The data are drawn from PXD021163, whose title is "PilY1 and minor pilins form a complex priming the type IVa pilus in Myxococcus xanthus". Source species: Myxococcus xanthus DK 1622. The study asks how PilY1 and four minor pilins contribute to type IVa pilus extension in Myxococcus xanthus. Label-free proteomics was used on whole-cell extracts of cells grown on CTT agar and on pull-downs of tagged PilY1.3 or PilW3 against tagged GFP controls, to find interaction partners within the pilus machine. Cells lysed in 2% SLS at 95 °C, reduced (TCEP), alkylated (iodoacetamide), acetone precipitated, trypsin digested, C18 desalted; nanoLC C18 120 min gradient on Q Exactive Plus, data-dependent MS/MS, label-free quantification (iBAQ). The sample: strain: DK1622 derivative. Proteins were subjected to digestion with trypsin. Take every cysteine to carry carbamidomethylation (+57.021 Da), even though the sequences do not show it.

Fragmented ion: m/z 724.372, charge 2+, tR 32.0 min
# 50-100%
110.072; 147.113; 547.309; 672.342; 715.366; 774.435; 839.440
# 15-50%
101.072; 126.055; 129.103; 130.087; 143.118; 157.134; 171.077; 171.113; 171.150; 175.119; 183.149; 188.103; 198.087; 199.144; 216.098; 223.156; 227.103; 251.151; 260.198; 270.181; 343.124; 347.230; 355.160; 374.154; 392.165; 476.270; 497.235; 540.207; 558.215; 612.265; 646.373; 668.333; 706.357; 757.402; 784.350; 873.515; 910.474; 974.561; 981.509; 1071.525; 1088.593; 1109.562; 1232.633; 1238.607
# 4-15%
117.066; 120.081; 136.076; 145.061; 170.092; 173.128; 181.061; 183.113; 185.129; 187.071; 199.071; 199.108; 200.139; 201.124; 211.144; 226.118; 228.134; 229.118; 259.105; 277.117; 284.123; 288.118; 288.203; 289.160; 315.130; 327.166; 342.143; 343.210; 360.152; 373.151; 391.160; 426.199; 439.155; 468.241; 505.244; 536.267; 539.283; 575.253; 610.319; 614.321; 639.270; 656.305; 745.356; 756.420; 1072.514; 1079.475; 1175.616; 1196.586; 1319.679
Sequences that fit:
  QSGSNTVQVAESIK, probability 99%
Monoisotopic mass: 1446.7314 Da | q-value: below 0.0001 | From protein: RND transporter, hydrophobe/amphiphile efflux-1 (HAE1) family (MXAN_2967, Q1D847) | Protein positions: 284-297 | Protein's organism: Myxococcus xanthus | Neutral mass: 1446.729 Da | Order not shown by the fragments: none
Interpreted peaks:
101.072 a1
117.066 SG-CO internal
129.103 y1-H2O
130.087 y1-NH3
143.118 VA-CO internal
145.061 SG internal
147.113 y1
171.113 VA internal
173.128 TV-CO internal
183.113 TV-H2O internal
188.103 a2
198.087 b2-H2O
199.071 b2-NH3
200.139 VQ-CO internal
201.124 TV internal
216.098 b2
228.134 VQ internal
259.105 GSN internal
260.198 y2
288.118 AES internal
342.143 b4-H2O
343.124 b4-NH3
347.230 y3
360.152 b4
476.270 y4
547.309 y5
558.215 b6-NH3
646.373 y6
656.305 b7-H2O
715.366 p-H2O²⁺
756.420 y7-H2O
757.402 y7-NH3
774.435 y7
784.350 b8-H2O
873.515 y8
974.561 y9
1088.593 y10
1175.616 y11
1232.633 y12
1319.679 y13